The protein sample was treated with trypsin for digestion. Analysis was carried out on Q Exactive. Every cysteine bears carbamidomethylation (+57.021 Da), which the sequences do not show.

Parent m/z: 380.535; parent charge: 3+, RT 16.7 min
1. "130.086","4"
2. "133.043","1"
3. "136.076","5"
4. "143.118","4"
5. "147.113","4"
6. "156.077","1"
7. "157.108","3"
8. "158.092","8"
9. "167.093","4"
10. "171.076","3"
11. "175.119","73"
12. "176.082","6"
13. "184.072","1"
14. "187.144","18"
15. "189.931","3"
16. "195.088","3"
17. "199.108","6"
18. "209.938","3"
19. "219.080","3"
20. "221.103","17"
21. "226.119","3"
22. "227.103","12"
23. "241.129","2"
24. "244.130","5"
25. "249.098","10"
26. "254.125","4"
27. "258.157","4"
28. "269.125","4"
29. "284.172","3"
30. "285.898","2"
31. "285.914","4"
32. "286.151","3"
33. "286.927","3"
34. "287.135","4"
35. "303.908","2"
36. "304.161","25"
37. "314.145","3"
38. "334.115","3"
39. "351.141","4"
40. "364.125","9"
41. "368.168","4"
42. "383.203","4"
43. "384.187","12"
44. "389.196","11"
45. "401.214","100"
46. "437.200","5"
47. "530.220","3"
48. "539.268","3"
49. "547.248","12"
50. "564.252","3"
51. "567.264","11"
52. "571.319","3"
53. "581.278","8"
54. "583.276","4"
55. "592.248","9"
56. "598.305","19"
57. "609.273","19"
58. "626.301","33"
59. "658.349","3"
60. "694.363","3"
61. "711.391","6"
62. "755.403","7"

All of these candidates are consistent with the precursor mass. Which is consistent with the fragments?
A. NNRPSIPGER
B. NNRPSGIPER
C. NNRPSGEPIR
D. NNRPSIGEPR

NNRPSGIPER (B).

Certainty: 99%
Identified fragments: 175.12 = y1; 304.16 = y2; 401.21 = y3; 571.32 = y5; 658.35 = y6; 755.40 = y7; 626.30 = b6; 157.11 = y1-H2O; 158.09 = y1-NH3; 286.15 = y2-H2O; 287.14 = y2-NH3; 383.20 = y3-H2O; 384.19 = y3-NH3; 368.17 = b3-NH3; 609.27 = b6-NH3; 598.31 = a6; 199.11 = int. PE-CO; 227.10 = int. PE